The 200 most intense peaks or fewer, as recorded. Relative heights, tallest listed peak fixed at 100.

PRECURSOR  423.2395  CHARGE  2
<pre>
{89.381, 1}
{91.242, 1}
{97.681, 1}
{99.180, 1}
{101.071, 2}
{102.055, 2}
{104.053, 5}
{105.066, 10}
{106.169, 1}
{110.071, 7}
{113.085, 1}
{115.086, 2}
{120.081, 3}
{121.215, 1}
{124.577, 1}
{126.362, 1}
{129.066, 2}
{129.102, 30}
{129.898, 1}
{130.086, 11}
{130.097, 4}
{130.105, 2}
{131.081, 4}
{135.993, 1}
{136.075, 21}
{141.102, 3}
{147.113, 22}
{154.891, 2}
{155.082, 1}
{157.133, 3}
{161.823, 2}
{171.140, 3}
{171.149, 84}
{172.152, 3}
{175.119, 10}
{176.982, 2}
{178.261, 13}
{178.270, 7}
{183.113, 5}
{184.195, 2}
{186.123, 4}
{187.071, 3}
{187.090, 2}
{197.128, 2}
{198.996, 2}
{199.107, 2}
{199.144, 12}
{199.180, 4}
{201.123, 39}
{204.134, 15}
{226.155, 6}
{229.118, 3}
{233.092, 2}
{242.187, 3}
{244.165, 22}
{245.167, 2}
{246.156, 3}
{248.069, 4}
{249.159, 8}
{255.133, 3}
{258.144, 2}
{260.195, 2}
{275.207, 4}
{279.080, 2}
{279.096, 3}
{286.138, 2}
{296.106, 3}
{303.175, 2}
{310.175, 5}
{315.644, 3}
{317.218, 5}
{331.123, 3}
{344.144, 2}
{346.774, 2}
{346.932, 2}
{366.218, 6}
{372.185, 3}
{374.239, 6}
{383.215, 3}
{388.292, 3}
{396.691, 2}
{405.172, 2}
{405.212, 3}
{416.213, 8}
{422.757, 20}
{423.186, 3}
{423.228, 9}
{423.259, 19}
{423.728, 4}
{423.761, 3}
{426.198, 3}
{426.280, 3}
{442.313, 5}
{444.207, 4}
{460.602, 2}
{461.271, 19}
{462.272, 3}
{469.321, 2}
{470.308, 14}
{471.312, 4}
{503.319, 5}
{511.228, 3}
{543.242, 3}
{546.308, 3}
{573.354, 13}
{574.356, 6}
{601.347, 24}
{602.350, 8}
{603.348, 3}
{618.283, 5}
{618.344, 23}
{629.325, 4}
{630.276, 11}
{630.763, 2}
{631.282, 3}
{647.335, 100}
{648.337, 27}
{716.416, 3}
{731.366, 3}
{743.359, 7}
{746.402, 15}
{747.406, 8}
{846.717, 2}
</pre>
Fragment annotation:
147.113,y1 +K
260.195,y2 +L
317.218,y3 +G
461.271,y5 +GS
647.335,y7 +EG
746.402,y8 +V
199.144,b2 +VV
129.102,y1-H2O
130.086,y1-NH3
242.187,y2-H2O
629.325,y7-H2O
310.175,b3-H2O
171.149,a2
258.144,internal SGL
286.138,internal VEG
331.123,internal EGGS
102.055,immonium E
172.152,a2 iso1
462.272,y5 iso1
648.337,y7 iso1
747.406,y8 iso1
Proposed sequence: VVEGGSGLK
Probability correct: 99%
Runners-up: -
Modified residues: none
Formula: C36H64N10O13
Monoisotopic mass: 844.4654 Da
Intensity explained: 40%
Cleavages seen: 6 of 8
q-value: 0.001
Protein match: Transmembrane protein 64 (TMEM64, A0A8I5NSP7)
Residues the ladder does not order: E3-G4, G5-S6
Probably mixed in: DLDDLKK [z=2] - b2 229.118, y2 275.207, b3 344.144, y3 388.292, y4 503.319, y5 618.344

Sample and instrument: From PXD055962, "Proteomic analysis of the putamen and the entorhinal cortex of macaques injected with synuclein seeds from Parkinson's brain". The sample: organism: Papio (baboon). Cleavage enzyme: trypsin. Which instrument and fragmentation? Orbitrap Fusion Lumos and HCD.